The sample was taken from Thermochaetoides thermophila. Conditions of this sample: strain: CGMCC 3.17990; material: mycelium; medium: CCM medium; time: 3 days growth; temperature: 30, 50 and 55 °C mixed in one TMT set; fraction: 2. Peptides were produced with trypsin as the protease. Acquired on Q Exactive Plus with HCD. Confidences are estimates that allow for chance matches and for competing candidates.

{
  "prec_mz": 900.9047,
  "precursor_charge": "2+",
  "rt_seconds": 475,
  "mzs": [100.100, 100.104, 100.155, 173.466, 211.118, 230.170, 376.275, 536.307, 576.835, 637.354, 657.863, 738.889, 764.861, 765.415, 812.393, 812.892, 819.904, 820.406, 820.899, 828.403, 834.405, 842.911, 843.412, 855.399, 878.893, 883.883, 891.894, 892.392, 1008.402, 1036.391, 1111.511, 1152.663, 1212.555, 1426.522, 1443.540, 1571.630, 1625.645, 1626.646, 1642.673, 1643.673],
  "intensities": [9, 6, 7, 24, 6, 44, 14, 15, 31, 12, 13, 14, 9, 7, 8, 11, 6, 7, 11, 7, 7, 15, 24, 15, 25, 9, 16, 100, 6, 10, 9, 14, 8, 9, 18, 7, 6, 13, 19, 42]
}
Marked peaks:
y1 376.275
y2 536.307
y3 637.354
y4 765.415
y7 1111.511
y8 1212.555
b10 1036.391
b2-NH3 211.118
a10 1008.402
precursor-H2O^2 891.894
precursor-NH3^2 892.392
intact tag 230.170
Proposed peptide: RAGSGC[Carbamidomethyl]TGC[Carbamidomethyl]EQTC[Carbamidomethyl]K[TMT6plex]
Match confidence: 0.90
Calculated monoisotopic mass: 1799.7916 Da
Share of listed intensity explained: 39%
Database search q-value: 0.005
Source protein: lytic cellulose monooxygenase (C4-dehydrogenating) (CTHT_0022130, G0S408)
Residues: 247-260
Precursor neutral mass: 1799.795 Da